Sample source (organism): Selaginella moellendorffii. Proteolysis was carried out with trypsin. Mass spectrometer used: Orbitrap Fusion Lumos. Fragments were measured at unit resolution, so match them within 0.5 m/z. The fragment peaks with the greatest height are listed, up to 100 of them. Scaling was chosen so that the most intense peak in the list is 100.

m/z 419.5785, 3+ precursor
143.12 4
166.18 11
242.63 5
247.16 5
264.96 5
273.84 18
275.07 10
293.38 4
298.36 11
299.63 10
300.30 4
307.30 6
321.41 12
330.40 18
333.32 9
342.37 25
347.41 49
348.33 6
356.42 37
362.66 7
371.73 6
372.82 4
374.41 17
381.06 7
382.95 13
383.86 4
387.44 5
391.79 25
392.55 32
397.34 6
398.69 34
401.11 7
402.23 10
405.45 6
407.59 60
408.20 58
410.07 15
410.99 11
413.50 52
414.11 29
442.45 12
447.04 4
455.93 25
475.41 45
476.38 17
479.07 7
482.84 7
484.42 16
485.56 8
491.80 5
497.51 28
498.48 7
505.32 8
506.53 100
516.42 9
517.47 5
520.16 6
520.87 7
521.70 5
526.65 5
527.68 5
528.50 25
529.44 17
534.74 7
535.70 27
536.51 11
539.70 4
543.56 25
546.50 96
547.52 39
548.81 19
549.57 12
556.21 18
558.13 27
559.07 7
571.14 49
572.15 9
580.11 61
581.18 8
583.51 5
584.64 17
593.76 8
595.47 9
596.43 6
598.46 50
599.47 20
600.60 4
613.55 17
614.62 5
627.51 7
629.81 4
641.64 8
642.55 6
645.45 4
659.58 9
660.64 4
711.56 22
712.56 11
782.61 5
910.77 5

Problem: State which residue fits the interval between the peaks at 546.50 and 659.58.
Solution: The gap is 113.08, which matches leucine or isoleucine (L/I), residue mass 113.08.

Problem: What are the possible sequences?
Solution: QLLNEIATLNK
Probability: 0.95

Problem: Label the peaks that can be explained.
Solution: 374.41: y3 | 475.41: y4 | 546.50: y5 | 273.84: y5(2+) | 659.58: y6 | 330.40: y6(2+) | 598.46: b5 | 299.63: b5(2+) | 711.56: b6 | 782.61: b7 | 391.79: b7(2+) | 442.45: b8(2+) | 347.41: b6-H2O(2+) | 382.95: b7-H2O(2+) | 356.42: b6(2+) or y3-H2O | 556.21: b10(2+) or y10-H2O(2+) | 476.38: y4 13C | 547.52: y5 13C | 599.47: b5 13C | 660.64: y6 13C | 712.56: b6 13C

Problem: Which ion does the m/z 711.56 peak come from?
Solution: m/z 711.56 is labelled b6, which refers to the first 6 residues (QLLNEI), charge 1+.

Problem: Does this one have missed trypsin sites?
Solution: None were missed.

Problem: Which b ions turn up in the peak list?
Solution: b5, b6, b7 and b8.